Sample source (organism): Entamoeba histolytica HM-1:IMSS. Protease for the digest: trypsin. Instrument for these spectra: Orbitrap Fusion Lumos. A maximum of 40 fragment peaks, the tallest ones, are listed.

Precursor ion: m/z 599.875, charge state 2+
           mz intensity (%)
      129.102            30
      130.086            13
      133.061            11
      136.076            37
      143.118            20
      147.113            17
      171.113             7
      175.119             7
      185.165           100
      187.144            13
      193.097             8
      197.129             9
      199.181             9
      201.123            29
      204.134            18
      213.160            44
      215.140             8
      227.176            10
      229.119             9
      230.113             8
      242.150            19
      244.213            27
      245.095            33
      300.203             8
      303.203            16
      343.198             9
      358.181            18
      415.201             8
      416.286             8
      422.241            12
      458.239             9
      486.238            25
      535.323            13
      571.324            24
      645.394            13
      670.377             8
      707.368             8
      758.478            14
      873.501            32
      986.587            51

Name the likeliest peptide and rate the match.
{"VILDLTQIVGK": "99%"}

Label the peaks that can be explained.
y1+ (147.113), y2+ (204.134), y3+ (303.203), y4+ (416.286), y6+ (645.394), y7+ (758.478), y8+ (873.501), y9+ (986.587), b2+ (213.160), y1-H2O+ (129.102), y1-NH3+ (130.086), a2+ (185.165), internal-LT-CO (187.144), internal-LT-H2O (197.129), internal-IL-CO (199.181), internal-LD-CO (201.123), internal-LT (215.140), internal-IL (227.176), internal-LD (229.119), internal-TQ (230.113), internal-QI (242.150), internal-LTQ (343.198)

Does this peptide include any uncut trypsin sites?
Zero.